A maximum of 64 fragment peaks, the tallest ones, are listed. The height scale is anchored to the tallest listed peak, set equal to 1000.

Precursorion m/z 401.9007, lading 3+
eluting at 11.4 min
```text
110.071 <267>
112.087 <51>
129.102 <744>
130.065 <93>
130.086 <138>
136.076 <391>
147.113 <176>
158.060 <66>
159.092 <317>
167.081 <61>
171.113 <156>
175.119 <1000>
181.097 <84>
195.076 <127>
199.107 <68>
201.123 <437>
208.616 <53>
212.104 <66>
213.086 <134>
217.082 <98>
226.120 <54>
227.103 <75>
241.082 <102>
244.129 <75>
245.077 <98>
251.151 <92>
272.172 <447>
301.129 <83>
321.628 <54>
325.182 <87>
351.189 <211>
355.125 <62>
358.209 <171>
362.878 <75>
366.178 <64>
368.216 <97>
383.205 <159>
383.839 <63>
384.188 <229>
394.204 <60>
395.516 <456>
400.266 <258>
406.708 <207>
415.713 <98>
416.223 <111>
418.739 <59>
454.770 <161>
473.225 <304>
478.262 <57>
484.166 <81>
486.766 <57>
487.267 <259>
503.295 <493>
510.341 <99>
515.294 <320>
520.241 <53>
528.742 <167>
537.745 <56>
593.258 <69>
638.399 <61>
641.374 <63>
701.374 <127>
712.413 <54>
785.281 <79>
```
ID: TPPPVAPKPGSR
Confidence: confident
Molecular formula: C54H90N16O15 | Theoretical neutral mass: 1202.6772 Da | Precursor mass error: +2.6 ppm | Bonds covered: 7 of 11 | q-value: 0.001 | Neutral mass: 1202.680 Da | Order not shown by the fragments: P4-V5, P7-K8, P9-S11
What each peak is:
immonium R-NH3: 112.087
a2: 171.113
y1: 175.119
b2-H2O: 181.097
b2: 199.107
y4²⁺: 208.616
y11³⁺: 368.216
y4: 416.223
y9²⁺: 454.770
y10²⁺: 503.295
b11²⁺: 515.294
y6: 641.374
y7: 712.413

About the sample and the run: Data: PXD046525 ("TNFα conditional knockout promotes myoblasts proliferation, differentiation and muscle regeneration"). Derived from Mus musculus. Protease: trypsin. Instrument: Orbitrap Exploris 480; fragmentation: HCD.